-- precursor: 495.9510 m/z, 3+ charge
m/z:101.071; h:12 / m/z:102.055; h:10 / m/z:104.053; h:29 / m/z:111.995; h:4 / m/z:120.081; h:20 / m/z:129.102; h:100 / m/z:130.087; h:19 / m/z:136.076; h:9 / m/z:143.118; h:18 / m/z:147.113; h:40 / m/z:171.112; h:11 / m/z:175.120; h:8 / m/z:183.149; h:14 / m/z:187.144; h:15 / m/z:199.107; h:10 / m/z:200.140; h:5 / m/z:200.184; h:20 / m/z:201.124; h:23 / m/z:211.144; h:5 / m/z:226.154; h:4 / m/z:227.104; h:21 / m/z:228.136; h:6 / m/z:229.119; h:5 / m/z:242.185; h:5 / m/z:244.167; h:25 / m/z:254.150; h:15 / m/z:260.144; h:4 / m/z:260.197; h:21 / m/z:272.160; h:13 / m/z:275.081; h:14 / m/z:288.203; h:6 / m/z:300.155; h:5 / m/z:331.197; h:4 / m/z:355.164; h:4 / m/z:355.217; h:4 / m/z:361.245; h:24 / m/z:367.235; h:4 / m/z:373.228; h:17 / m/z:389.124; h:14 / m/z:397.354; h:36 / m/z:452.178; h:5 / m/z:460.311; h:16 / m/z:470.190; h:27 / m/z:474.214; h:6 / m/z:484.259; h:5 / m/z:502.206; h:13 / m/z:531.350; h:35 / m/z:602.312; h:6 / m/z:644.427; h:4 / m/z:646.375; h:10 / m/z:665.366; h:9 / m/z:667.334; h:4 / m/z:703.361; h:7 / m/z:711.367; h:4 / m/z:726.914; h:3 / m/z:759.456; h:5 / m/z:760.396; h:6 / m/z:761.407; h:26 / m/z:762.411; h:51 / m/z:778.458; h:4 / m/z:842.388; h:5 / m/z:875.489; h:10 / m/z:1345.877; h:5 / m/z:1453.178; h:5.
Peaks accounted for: 129.102 (y1-18), 147.113 (y1), 531.350 (y5), 104.053 (imm M), 470.190 (int PEQD), 361.245 (y3), 260.197 (y2), 130.087 (y1-17), 373.228 (b3), 460.311 (y4), 254.150 (int AVT-18), 272.160 (int AVT), 101.071 (imm Q), 102.055 (imm E), 300.155 (int DIA), 759.456 (y7), 242.185 (y2-18), 260.144 (b2), 355.217 (b3-18), 644.427 (y6), 355.164 (int PEQ)
Possible peptides: {"MKLPEQDIAVTLK": "99%"}
Monoisotopic mass: 1484.8273 Da | Mass error: +2.6 ppm | Intensity explained: 46% | Cleavages seen: 9 of 12 | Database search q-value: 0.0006 | Source protein: Lipoprotein (TPE_0350, S6A2P1) | Stretches of unproven order: M1-K2, P4-Q6

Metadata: Recorded for this sample: organism: Treponema pedis; material: cell pellet. Digested with trypsin. The data come from Q Exactive.